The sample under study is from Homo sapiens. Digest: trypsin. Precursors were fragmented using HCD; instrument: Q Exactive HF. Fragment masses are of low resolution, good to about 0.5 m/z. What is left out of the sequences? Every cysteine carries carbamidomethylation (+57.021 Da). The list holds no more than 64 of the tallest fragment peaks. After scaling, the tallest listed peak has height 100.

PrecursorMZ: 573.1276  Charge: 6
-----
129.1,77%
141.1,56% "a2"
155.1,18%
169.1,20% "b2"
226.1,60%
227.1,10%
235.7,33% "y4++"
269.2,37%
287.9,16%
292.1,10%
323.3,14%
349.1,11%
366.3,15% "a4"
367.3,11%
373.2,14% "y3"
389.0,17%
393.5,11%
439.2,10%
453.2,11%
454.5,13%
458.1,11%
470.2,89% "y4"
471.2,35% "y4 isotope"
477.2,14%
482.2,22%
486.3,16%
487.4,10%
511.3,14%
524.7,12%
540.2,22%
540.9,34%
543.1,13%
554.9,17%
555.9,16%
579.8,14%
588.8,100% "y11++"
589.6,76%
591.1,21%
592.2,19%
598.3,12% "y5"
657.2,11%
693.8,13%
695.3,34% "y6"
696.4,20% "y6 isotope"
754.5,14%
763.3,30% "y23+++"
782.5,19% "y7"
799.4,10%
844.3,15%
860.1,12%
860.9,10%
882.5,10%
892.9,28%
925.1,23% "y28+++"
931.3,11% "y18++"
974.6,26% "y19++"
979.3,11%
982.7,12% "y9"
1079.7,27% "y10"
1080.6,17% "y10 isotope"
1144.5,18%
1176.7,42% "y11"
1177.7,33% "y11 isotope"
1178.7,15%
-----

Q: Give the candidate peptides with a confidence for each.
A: {"APPKPGNPPPGHPGGQSSSGTSQHPPSLSPKPPTR": "99%"}

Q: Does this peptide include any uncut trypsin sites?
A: None present.

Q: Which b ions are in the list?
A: b2.

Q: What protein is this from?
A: Rho GTPase-activating protein 17 (ARHGAP17, Q68EM7), residues 639 to 673.

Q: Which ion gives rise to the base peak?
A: For m/z 588.8, the assignment is y11++: the last 11 residues (PPSLSPKPPTR), charge 2+.